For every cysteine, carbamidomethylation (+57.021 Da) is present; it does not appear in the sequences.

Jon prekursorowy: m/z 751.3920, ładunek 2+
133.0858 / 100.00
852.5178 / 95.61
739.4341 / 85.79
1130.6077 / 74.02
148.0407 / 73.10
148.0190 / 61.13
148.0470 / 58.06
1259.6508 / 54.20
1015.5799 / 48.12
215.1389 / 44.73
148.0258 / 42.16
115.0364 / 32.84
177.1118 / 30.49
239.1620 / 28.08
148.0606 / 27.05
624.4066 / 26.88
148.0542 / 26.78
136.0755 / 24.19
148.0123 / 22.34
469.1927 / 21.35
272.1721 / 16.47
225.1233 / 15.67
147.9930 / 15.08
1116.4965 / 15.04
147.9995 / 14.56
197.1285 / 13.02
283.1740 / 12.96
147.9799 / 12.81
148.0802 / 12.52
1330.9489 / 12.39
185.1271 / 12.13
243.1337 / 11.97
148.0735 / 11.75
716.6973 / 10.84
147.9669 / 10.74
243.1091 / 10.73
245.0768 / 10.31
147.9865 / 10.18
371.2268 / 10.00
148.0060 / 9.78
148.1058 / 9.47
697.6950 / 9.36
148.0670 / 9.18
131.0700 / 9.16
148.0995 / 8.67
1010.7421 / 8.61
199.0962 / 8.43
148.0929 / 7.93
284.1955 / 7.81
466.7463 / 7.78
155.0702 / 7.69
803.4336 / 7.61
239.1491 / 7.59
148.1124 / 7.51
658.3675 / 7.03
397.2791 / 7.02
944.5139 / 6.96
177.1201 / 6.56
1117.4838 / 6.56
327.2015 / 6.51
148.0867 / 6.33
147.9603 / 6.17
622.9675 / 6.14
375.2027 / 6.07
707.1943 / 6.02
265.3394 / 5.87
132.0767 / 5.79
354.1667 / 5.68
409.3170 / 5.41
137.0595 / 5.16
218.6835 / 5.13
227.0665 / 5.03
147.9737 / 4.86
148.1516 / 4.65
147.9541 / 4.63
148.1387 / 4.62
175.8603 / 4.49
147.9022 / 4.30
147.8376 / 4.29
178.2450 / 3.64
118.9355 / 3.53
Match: ELEDYIDNLLVR(+10) [0.99]
PTMs: a heavy SILAC label on R12
Formula: C60[13C]6H106N12[15N]4O23
Explained intensity: 36%
Bond coverage: 9 of 11
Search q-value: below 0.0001
Order taken from the database: E1-L2, N8-L9
Peak labels: 852.5178 is y7, 739.4341 is y6, 1130.6077 is y9, 1259.6508 is y10, 1015.5799 is y8, 215.1389 is a2, 624.4066 is y5, 136.0755 is Imm-Y, 469.1927 is b4-H2O, 225.1233 is b2-H2O, 185.1271 is y1, 243.1337 is b2, 284.1955 is y2, 397.2791 is y3, 354.1667 is b3-H2O

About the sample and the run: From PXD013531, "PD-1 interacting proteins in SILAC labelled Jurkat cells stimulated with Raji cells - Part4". Source species: Homo sapiens. The sample: strain: Jurkat T cells with heavy-labelled Raji B cells; material: PD-1-OST affinity-purified complexes from cell lysate; extract: Strep-Tactin affinity purification. Enzyme: trypsin. Spectrometer: Orbitrap Fusion Lumos. Note that fragments of known charge are reported as if singly charged.